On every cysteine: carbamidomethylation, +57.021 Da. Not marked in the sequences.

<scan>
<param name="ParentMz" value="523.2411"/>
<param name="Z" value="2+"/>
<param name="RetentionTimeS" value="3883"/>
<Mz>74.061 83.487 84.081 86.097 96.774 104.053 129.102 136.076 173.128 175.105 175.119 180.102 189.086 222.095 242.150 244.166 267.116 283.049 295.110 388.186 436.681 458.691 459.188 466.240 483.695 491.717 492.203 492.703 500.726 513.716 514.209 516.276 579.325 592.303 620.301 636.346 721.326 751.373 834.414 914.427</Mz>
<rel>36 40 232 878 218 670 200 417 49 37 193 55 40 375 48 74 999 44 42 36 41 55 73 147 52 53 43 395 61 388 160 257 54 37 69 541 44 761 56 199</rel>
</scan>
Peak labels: 267.12 = a2, 86.10 = imm L/I, 751.37 = y6, 104.05 = imm M, 636.35 = y5, 136.08 = imm Y, 175.12 = y1, 466.24 = y3, 579.33 = y4, 242.15 = internal IQ, 295.11 = b2
Plausible peptides:
  MYDGIQYR, almost certain
Modifications: none
Theoretical neutral mass: 1044.4699 Da
Share of listed intensity explained: 58%
Bond coverage: 5 of 7
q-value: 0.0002
Protein: Ornithine carbamoyltransferase (argI, Q8XCB8)
Organism: Escherichia coli
Residues whose order the peaks leave open: M1-Y2, Q6-Y7

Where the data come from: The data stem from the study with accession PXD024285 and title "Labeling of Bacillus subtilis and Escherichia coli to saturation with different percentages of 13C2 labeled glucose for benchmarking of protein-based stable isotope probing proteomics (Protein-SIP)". The study covers Escherichia coli and Bacillus subtilis subsp. subtilis 6051-HGW. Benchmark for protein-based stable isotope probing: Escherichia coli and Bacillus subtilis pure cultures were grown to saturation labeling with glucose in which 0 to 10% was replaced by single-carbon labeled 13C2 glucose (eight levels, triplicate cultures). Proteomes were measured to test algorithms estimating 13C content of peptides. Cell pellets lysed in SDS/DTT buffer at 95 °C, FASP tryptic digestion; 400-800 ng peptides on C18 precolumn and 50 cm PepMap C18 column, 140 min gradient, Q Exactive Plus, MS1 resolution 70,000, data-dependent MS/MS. For digestion, trypsin was used. Setup: Q Exactive Plus, HCD.